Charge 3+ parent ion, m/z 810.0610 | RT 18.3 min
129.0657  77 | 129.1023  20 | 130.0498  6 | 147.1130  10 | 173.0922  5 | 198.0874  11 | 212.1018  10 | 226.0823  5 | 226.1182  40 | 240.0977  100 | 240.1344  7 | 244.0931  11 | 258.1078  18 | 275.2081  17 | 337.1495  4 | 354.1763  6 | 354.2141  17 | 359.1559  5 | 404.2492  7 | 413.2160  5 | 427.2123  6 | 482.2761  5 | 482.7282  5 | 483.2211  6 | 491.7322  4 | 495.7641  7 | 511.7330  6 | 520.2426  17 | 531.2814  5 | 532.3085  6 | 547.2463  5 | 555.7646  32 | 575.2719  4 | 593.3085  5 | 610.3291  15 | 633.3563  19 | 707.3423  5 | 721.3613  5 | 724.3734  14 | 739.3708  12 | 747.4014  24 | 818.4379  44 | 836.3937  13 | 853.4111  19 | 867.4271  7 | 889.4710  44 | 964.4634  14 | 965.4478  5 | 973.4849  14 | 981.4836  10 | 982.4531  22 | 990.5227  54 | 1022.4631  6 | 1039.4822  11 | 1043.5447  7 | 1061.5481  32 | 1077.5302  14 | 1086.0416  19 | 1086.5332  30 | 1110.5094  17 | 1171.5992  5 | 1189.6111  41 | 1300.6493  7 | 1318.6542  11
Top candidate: [Acetyl]-SQPQKQQNEEGAATAANTQEKK (99%)
Error: -0.6 ppm
Protein: Small exported membrane protein 1 (PF3D7_0702400, Q8IC43)
Location: 2-23
Fragment annotation: 147.1130 y1; 275.2081 y2; 404.2492 y3; 532.3085 y4; 633.3563 y5; 747.4014 y6; 818.4379 y7; 889.4710 y8; 990.5227 y9; 495.7641 y9(2+); 1061.5481 y10; 531.2814 y10(2+); 1189.6111 y12; 1318.6542 y13; 973.4849 y18(2+); 1086.0416 y20(2+); 130.0498 b1; 258.1078 b2; 483.2211 b4; 739.3708 b6; 867.4271 b7; 981.4836 b8; 1110.5094 b9; 555.7646 b9(2+); 129.1023 y1-18; 1043.5447 y10-18; 1171.5992 y12-18; 1300.6493 y13-18; 836.3937 y16-18(2+); 1077.5302 y20-17(2+); 240.0977 b2-18; 337.1495 b3-18; 593.3085 b5-18; 721.3613 b6-18; 964.4634 b8-17; 482.7282 b8-17(2+); 547.2463 b9-17(2+); 129.0657 int(GA); 173.0922 int(AT); 226.0823 int(NE-18); 226.1182 int(QP); 244.0931 int(NE); 354.1763 int(QPQ); 354.2141 int(PQK); 359.1559 int(TQE); 610.3291 int(PQKQQ); 724.3734 int(PQKQQN)

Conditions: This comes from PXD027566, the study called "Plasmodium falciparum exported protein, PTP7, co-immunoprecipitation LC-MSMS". Material from Plasmodium falciparum 3D7 was analysed. The protease used was trypsin. Acquisition instrument: Q Exactive HF.